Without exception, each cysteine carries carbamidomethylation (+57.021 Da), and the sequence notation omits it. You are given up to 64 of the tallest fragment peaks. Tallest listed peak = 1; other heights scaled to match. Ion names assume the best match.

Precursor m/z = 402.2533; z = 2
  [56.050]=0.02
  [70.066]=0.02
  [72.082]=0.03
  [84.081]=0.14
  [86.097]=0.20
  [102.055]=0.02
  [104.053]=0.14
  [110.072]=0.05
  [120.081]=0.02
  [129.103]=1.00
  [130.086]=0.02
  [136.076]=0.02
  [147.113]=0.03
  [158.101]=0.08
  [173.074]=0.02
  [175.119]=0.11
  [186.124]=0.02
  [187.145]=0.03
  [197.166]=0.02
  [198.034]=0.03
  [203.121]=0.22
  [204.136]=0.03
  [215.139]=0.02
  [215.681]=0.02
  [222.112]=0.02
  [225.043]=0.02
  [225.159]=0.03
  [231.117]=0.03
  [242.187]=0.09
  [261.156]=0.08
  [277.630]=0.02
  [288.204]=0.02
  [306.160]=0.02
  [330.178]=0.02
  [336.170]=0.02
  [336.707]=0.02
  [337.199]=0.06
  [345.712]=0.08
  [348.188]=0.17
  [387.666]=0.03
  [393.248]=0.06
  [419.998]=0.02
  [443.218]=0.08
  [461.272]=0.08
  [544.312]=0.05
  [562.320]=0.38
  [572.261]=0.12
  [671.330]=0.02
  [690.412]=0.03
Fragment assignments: y1 +K = 147.113, y2 +G = 204.136, y3 +G = 261.156, y4 +S = 348.188, y5 +L = 461.272, y6 +T = 562.320, y7 +K = 690.412, y7 2+ = 345.712, b2 +LK = 242.187, y1-H2O = 129.103, y1-NH3 = 130.086, y2-H2O = 186.124, y4-H2O = 330.178, y6-H2O = 544.312, y7-H2O 2+ = 336.707, y7-NH3 2+ = 337.199, b2-NH3 = 225.159, parent-H2O 2+ = 393.248, K-NH3 immonium = 84.081, L/I immonium = 86.097
Hits:
- LKTLSGGK - firm, 99%
Elemental formula: C35H66N10O11; Calculated monoisotopic mass: 802.4913 Da; Precursor mass error: +1.0 ppm; Measured neutral mass: 802.492 Da

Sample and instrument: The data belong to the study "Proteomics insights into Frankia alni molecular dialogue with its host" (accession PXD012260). Sample source (organism): Frankia alni ACN14a. The sample: strain: ACN14a. Protein digestion was performed with trypsin. The instrument in this experiment was Q Exactive.